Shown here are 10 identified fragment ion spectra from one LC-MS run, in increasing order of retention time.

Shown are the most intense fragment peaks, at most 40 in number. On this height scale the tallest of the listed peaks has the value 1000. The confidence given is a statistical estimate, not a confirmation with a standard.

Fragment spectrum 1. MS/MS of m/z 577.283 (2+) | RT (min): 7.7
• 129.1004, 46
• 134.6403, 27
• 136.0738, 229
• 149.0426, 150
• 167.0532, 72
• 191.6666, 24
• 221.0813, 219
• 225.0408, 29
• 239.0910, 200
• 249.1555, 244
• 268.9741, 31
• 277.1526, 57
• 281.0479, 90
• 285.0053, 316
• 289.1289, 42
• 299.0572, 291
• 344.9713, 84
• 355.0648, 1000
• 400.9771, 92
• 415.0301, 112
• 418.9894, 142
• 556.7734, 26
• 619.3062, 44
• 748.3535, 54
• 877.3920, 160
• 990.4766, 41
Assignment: YLEESC(+57.02)KPK, probability 0.90
Theoretical neutral mass: 1152.5485 Da
Explained intensity: 21%
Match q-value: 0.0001
Observed mass: 1152.551 Da
Order not fixed by the main ion series: E4-K9
Fragment matches:
136.07,immonium Y
249.16,a2
277.15,b2
748.35,y6
877.39,y7
990.48,y8

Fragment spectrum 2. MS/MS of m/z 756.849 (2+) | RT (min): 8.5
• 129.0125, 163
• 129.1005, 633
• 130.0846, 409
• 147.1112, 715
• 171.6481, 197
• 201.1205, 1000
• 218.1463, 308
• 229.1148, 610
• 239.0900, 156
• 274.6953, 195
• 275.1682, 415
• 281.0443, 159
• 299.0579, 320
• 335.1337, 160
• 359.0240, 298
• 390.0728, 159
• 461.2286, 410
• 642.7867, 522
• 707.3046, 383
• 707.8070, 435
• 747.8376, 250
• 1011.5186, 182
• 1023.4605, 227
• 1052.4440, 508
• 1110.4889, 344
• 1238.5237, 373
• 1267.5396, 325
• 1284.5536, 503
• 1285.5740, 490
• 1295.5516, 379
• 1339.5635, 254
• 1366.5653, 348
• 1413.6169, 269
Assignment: VESSSGFRSDGEGAK, probability 0.90
Theoretical neutral mass: 1511.6852 Da
Explained intensity: 77%
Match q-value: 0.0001
Observed mass: 1511.683 Da
Order not fixed by the main ion series: G6-D10, G11-E12
Fragment matches:
129.10,y1-H2O
130.08,y1-NH3
147.11,y1
201.12,a2
218.15,y2
229.11,b2
275.17,y3
461.23,y5
642.79,y13++
707.30,y14++
707.81,y14++ isotope
747.84,prec-H2O++
1023.46,y10
1052.44,b10
1110.49,y11
1238.52,b12
1267.54,y13-NH3
1284.55,y13
1295.55,b13
1366.57,b14
1413.62,y14

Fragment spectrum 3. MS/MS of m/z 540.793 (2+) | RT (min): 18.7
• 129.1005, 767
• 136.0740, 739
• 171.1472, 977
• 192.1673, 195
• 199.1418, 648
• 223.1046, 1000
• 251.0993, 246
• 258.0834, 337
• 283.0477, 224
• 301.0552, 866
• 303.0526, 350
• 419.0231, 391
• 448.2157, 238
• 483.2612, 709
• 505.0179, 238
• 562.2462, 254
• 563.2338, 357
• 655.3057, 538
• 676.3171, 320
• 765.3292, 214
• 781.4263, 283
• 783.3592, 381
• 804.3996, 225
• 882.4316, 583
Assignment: VVVQGDGPGPR, probability 0.90
Theoretical neutral mass: 1079.5724 Da
Explained intensity: 35%
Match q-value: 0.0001
Observed mass: 1079.571 Da
Order not fixed by the main ion series: G5-D6, G7-R11
Fragment matches:
171.15,a2
199.14,b2
483.26,y5
655.31,y7
783.36,y8
882.43,y9

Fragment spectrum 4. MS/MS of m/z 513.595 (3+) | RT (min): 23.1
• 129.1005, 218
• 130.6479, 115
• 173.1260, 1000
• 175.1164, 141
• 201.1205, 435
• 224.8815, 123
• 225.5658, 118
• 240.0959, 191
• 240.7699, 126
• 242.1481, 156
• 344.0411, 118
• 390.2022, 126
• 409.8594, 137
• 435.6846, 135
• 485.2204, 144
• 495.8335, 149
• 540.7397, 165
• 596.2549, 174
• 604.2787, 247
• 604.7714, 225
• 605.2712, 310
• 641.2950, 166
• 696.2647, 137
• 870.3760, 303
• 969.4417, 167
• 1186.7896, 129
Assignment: SLIQQVNDNHQSR, probability 0.90
Theoretical neutral mass: 1537.7597 Da
Explained intensity: 68%
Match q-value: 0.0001
Observed mass: 1537.763 Da
Order not fixed by the main ion series: S1-L2, I3-Q5, N7-D8, N9-H10, Q11-S12
Fragment matches:
173.13,a2
175.12,y1
201.12,b2
242.15,int. IQ
390.20,y3
435.68,y7++
485.22,y8++
540.74,y9-NH3++
604.28,y10-H2O++
604.77,y10-NH3++
605.27,y10-NH3++ isotope
641.30,y5
870.38,y7
969.44,y8

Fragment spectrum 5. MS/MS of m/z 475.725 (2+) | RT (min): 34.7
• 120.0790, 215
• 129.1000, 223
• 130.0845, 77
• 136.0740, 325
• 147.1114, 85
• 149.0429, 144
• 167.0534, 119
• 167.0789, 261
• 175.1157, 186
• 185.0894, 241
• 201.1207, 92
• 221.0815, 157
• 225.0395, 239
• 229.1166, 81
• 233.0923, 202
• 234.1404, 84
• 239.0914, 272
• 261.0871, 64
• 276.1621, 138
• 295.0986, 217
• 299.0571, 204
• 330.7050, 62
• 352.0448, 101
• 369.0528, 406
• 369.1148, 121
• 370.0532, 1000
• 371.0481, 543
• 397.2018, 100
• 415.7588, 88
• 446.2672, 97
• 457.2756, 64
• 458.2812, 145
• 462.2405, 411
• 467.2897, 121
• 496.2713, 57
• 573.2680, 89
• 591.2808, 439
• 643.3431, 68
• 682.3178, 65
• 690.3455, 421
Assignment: EMVEWTR, probability 0.99
Theoretical neutral mass: 949.4328 Da
Explained intensity: 24%
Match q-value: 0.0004
Observed mass: 949.435 Da
Order not fixed by the main ion series: E1-M2
Fragment matches:
175.12,y1
233.09,a2
261.09,b2
276.16,y2
462.24,y3
573.27,y4-H2O
591.28,y4
690.35,y5

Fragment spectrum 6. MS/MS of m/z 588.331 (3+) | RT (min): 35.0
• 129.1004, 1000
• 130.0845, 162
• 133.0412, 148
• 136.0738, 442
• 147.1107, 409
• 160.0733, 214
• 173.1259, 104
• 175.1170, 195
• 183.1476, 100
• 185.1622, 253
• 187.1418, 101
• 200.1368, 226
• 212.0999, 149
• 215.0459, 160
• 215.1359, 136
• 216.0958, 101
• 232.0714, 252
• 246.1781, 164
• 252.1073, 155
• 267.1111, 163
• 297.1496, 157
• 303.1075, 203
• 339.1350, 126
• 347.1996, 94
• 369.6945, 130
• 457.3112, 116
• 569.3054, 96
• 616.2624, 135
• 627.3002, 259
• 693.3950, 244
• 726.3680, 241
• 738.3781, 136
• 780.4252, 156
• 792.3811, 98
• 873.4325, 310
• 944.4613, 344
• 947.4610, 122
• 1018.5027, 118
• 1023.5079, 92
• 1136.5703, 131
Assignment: AKNVTILDQSPHQLAK, probability 0.90
Theoretical neutral mass: 1761.9737 Da
Explained intensity: 32%
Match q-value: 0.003
Observed mass: 1761.971 Da
Order not fixed by the main ion series: A1-K2, N3-L7, D8-Q9, P11-A15
Fragment matches:
129.10,y1-H2O
130.08,y1-NH3
147.11,y1
200.14,b2
297.15,b3-NH3
347.20,y6++
693.40,y6
780.43,y7
1023.51,y9

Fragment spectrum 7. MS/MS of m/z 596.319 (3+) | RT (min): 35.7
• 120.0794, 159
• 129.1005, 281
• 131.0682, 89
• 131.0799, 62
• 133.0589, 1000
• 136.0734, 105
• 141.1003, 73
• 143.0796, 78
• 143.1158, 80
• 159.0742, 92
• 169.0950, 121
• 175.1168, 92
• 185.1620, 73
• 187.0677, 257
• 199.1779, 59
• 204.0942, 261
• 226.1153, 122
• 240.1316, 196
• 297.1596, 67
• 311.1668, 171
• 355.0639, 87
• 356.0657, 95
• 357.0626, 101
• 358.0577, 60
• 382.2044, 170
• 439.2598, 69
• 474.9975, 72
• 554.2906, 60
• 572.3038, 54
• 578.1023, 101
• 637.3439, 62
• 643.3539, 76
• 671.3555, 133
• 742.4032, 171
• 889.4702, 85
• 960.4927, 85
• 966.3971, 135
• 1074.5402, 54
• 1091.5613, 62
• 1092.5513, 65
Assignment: ASIDKGVAFANKPAAAAAN, probability 0.90
Theoretical neutral mass: 1785.9373 Da
Explained intensity: 63%
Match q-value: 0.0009
Observed mass: 1785.935 Da
Order not fixed by the main ion series: A1-S2, I3-G6, K12-A17
Fragment matches:
120.08,immonium F
131.08,a2
133.06,y1
141.10,int. PA-CO
143.08,int. AA
159.07,b2
169.10,int. PA
187.07,y2-NH3
204.09,y2
240.13,int. PAA
311.17,int. PAAA
382.20,int. PAAAA
554.29,b6-H2O
572.30,b6
671.36,b7
742.40,b8
889.47,b9
960.49,b10
1074.54,b11

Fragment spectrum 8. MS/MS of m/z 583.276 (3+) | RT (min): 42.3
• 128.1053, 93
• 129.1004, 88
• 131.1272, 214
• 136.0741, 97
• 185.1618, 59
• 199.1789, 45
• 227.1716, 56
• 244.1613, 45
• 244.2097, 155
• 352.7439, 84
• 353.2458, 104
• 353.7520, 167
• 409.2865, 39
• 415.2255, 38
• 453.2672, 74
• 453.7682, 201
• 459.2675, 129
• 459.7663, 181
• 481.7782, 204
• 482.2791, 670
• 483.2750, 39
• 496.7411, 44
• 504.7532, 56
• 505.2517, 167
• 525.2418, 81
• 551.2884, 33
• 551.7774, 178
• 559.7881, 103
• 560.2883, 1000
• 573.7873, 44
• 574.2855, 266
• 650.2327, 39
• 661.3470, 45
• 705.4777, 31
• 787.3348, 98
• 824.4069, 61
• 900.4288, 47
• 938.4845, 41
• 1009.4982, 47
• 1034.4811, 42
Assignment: YDDNAAVVIDQEGNPK, probability 0.90
Theoretical neutral mass: 1746.8061 Da
Explained intensity: 5%
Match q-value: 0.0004
Observed mass: 1746.806 Da
Order not fixed by the main ion series: Y1-A6, I9-E12, G13-N14, P15-K16
Fragment matches:
136.07,immonium Y
244.16,y2
415.23,y4
650.23,b6
900.43,y8

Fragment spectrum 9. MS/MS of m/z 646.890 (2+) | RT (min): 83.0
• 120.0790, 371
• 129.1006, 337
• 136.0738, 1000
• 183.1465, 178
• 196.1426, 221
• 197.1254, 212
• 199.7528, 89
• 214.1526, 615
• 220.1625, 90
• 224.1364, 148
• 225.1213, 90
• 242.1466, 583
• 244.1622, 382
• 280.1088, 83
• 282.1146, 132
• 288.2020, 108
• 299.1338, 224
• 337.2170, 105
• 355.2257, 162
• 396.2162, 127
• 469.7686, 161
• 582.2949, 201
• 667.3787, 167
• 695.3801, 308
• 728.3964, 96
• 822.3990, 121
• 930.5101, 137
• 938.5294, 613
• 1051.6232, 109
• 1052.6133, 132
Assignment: QIIPLGQWLPK, probability 0.90
Theoretical neutral mass: 1291.7652 Da
Explained intensity: 55%
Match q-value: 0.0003
Observed mass: 1291.765 Da
Order not fixed by the main ion series: Q1-I2, P4-L5, G6-L9, P10-K11
Fragment matches:
129.10,y1-H2O
214.15,a2
224.14,b2-H2O
225.12,b2-NH3
242.15,b2
244.16,y2
337.22,b3-H2O
355.23,b3
396.22,int. PLGQ
469.77,y8++
582.29,int. PLGQW
695.38,int. PLGQWL
728.40,y6
938.53,y8
1051.62,y9

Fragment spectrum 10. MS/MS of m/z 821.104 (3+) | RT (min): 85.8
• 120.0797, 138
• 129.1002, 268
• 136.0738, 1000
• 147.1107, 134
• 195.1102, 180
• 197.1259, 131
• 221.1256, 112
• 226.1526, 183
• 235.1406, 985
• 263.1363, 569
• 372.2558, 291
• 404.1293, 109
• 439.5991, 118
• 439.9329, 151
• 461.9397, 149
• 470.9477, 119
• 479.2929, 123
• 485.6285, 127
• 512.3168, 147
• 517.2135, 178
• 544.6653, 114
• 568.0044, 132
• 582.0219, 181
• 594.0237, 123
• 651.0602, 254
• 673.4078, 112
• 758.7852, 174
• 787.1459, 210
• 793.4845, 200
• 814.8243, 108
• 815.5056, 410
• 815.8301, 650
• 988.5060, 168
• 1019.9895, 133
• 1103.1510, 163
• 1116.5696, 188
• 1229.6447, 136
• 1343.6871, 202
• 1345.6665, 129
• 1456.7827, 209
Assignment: VYLSSNDLLLNLQEMNLEPKK, probability 0.90
Theoretical neutral mass: 2460.2934 Da
Explained intensity: 47%
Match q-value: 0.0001
Observed mass: 2460.290 Da
Order not fixed by the main ion series: V1-Y2, L3-L9, E14-E18, P19-K20
Fragment matches:
129.10,y1-H2O
136.07,immonium Y
147.11,y1
226.15,int. PK
235.14,a2
263.14,b2
372.26,y3
988.51,y8
1116.57,y9
1229.64,y10
1343.69,y11
1456.78,y12

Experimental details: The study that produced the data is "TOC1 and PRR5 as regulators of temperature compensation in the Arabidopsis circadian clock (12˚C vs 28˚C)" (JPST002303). The sample material stems from Arabidopsis thaliana. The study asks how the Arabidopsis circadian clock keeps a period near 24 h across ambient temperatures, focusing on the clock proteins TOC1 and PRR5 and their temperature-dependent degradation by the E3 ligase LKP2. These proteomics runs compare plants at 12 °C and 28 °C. Proteins were subjected to digestion with trypsin. Instrument: Orbitrap Exploris 480; fragmentation: HCD.